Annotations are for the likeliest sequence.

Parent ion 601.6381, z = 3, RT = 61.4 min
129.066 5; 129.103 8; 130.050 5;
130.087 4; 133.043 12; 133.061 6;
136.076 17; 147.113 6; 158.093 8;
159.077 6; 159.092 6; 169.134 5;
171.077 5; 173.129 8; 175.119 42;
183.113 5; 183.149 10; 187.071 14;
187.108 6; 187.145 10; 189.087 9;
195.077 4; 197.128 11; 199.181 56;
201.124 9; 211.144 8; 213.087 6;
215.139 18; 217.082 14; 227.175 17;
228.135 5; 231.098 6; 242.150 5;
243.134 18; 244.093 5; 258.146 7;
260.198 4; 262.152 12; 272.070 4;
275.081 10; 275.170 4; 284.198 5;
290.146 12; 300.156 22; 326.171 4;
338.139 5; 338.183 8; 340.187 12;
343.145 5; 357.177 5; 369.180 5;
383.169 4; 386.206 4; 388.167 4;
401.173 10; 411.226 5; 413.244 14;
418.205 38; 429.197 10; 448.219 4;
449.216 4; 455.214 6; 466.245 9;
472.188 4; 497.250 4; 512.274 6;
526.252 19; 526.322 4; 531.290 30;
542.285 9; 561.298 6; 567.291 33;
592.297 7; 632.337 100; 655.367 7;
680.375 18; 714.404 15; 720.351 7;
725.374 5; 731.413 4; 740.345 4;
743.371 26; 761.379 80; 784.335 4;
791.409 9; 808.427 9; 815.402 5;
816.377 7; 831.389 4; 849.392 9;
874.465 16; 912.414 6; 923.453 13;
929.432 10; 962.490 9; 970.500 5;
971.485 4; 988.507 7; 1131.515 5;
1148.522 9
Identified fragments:
- 133.043: imm(C(cam))
- 158.093: y1-NH3
- 159.077: int. GE-CO
- 175.119: y1
- 187.071: int. GE
- 187.145: int. TL-CO
- 197.128: int. TL-H2O
- 199.181: a2
- 213.087: int. ET-H2O
- 215.139: int. TL
- 227.175: b2
- 228.135: int. NL
- 231.098: int. ET
- 242.150: int. LQ
- 243.134: int. EL
- 244.093: int. QD
- 275.081: int. C[Carbamidomethyl]N
- 284.198: b3
- 290.146: y2
- 300.156: int. IGE
- 357.177: int. NLE
- 388.167: int. C[Carbamidomethyl]NL
- 401.173: y3-NH3
- 413.244: b4
- 418.205: y3
- 429.197: int. GELE
- 526.252: y13^3+
- 526.322: b5
- 531.290: y4
- 632.337: y5
- 655.367: b6
- 743.371: y6-H2O
- 761.379: y6
- 815.402: b7
- 874.465: y7
- 912.414: b8-NH3
- 929.432: b8
- 970.500: y8-H2O
- 971.485: y8-NH3
- 988.507: y8
- 1131.515: y9-NH3
Best match: LIGELEC[Carbamidomethyl]NLETLQDR
Match confidence: 99%
Modified residues: carbamidomethylation on C7
Monoisotopic mass: 1801.8880 Da
Matched intensity: 61%
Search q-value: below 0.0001
Measured neutral mass: 1801.892 Da
Stretches of unproven order: none
Another precursor seems to contribute: EEPLEADVDQLTQYR, charge 3, m/z 602.63; its peaks: y2 338.183, y3 466.245, y4 567.291, y5 680.375, b7 784.335, y6 808.427, y7 923.453

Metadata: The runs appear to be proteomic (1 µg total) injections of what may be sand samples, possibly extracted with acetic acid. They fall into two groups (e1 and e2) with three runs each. Digestion was done with trypsin. Fragment ions were generated by HCD.